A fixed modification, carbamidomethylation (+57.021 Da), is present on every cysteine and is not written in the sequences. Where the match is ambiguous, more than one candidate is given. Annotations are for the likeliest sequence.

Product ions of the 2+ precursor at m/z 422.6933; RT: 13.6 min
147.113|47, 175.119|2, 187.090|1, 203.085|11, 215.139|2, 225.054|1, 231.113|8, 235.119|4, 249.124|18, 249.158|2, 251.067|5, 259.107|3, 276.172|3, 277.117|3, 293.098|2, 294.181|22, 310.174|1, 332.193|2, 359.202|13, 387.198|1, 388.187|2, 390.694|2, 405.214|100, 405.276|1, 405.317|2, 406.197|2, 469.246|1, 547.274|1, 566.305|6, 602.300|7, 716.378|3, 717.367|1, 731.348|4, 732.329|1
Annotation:
147.113: y1
332.193: y3
469.246: y4
566.305: y5
390.694: parent-CH4SO++
Sequence: M(ox)MPHANK - favoured, 80% or MM(ox)PHANK - outside chance, 20%
The site of the modification is ambiguous.
Protein match: Apolipoprotein A-IV (Apoa4, P06728)

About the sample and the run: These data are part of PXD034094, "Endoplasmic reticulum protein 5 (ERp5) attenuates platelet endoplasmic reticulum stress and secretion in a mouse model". Organism: Mus musculus. Sample conditions: genotype: wild type; material: platelet releasate; treatment: thrombin 0.5 U/ml; time: 5 min; sex: male. Enzyme: trypsin. MS2 spectra: HCD, acquired on Q Exactive HF.